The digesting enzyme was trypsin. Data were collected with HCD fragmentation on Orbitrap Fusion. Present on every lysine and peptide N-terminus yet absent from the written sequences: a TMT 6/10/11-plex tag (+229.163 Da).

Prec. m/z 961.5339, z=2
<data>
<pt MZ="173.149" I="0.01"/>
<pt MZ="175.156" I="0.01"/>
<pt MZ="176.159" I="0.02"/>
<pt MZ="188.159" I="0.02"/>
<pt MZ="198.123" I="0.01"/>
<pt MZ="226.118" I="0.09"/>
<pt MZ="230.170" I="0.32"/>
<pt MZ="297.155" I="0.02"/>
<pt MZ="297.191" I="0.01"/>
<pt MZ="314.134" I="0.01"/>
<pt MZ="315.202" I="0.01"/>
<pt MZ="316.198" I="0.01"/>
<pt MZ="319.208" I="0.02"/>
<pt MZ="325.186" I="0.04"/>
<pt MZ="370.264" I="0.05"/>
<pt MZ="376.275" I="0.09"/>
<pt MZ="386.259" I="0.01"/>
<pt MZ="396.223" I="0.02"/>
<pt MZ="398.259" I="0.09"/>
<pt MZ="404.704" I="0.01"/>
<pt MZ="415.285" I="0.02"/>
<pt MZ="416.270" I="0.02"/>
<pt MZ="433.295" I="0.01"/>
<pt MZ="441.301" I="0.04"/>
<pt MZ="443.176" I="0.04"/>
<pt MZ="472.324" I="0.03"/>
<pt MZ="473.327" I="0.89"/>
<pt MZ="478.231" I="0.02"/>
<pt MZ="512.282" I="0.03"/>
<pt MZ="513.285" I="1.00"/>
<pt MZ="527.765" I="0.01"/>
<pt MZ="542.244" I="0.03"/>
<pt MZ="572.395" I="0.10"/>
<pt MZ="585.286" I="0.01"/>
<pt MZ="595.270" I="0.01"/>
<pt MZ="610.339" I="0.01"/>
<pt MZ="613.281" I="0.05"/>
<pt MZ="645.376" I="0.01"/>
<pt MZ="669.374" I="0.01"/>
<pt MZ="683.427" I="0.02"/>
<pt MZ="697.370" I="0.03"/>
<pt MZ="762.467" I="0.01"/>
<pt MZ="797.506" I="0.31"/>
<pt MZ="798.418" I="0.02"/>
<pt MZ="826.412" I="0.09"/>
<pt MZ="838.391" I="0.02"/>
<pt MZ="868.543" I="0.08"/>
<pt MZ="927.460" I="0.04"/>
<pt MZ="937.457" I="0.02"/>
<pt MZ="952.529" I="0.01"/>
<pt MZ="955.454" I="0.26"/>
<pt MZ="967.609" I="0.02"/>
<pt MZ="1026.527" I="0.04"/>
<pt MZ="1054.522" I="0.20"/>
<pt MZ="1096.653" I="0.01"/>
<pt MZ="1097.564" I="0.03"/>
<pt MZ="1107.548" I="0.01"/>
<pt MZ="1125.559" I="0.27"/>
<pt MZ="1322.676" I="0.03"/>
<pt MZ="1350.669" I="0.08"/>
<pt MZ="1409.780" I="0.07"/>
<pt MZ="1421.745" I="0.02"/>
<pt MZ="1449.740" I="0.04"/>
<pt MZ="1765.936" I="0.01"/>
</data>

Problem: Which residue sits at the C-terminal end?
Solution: Lysine, i.e. K.

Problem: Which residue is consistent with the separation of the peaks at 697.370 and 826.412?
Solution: The observed gap, 129.042, agrees with the residue mass of glutamate (E), 129.043.

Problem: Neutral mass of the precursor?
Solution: M = (m/z − 1.00728) × 2 = 1921.053 Da.

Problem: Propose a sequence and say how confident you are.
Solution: PADPSEEVAPQVPK
Confidence in the match: near certain

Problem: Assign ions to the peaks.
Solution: 376.275 [y1], 473.327 [y2], 572.395 [y3], 797.506 [y5], 868.543 [y6], 967.609 [y7], 1096.653 [y8], 1409.780 [y11], 798.418 [y13++], 398.259 [b2], 513.285 [b3], 610.339 [b4], 697.370 [b5], 826.412 [b6], 955.454 [b7], 1054.522 [b8], 1125.559 [b9], 1350.669 [b11], 1449.740 [b12], 683.427 [y4-NH3], 1107.548 [b9-H2O], 370.264 [a2], 669.374 [a5], 927.460 [a7], 1026.527 [a8], 1097.564 [a9], 1322.676 [a11], 1421.745 [a12], 952.529 [parent-H2O++], 198.123 [int(PQ-CO)], 226.118 [int(PQ)], 297.155 [int(APQ)], 314.134 [int(PSE)], 325.186 [int(PQV)], 396.223 [int(VAPQ)], 443.176 [int(PSEE)], 542.244 [int(PSEEV)], 613.281 [int(PSEEVA)], 230.170 [intact tag]

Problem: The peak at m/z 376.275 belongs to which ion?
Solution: What appears at m/z 376.275 is y1, namely the last residue (K), charge 1+.

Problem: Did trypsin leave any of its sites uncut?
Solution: There are none.

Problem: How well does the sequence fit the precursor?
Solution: Taking 961.5354 as the calculated m/z, the error equals -1.6 ppm.

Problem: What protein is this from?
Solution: Synaptosomal-associated protein 25 (Snap25, P36975), residues 2 to 15.